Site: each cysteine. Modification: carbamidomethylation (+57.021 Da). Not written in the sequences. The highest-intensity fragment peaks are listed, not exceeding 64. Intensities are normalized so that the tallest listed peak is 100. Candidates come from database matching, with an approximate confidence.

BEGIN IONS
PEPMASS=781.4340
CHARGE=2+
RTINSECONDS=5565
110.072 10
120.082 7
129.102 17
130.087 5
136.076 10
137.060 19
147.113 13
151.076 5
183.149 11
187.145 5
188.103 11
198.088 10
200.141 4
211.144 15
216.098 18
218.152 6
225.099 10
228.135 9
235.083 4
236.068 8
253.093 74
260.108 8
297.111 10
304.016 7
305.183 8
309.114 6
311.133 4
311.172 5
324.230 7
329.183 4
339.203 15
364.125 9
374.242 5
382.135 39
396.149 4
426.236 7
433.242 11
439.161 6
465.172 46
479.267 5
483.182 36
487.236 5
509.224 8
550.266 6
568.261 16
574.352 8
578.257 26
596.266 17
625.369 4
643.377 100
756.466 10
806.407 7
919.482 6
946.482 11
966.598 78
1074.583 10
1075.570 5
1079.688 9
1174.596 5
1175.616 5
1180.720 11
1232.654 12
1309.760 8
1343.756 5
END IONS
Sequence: DHETLPLIPIQSAK
Conf.: 0.99
Not ruled out: none
Modifications: none | Theoretical neutral mass: 1560.8512 Da | Precursor error: +1.5 ppm | Bond coverage: 10 of 13 | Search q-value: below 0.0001 | Protein match: Adenosylmethionine-8-amino-7-oxononanoate aminotransferase (bioA, A0AAI8QI56) | Protein's organism: Helicobacter cinaedi | Precursor neutral mass: 1560.853 Da
Assignments:
imm. H 110.072
y_1-H2O 129.102
y_1-NH3 130.087
y_1 147.113
internal-LP-CO 183.149
internal-QS-CO 188.103
internal-QS-H2O 198.088
y_2-H2O 200.141
internal-LP 211.144
internal-QS 216.098
y_2 218.152
a_2 225.099
b_2-H2O 235.083
b_2 253.093
y_3 305.183
internal-IQS-H2O 311.172
internal-LPL 324.230
internal-IQS 329.183
internal-PIQ 339.203
b_3-H2O 364.125
b_3 382.135
internal-PIQS 426.236
y_4 433.242
b_4-H2O 465.172
b_4 483.182
b_5-H2O 578.257
b_5 596.266
y_6-H2O 625.369
y_6 643.377
y_7 756.466
b_7 806.407
b_8 919.482
y_9 966.598
y_10 1079.688
y_11 1180.720
y_12 1309.760

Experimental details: Source organism: Helicobacter cinaedi CCUG 18818 = ATCC BAA-847. Conditions of this sample: strain: ATCC BAA-847. For digestion, trypsin was used. Run on Q Exactive HF.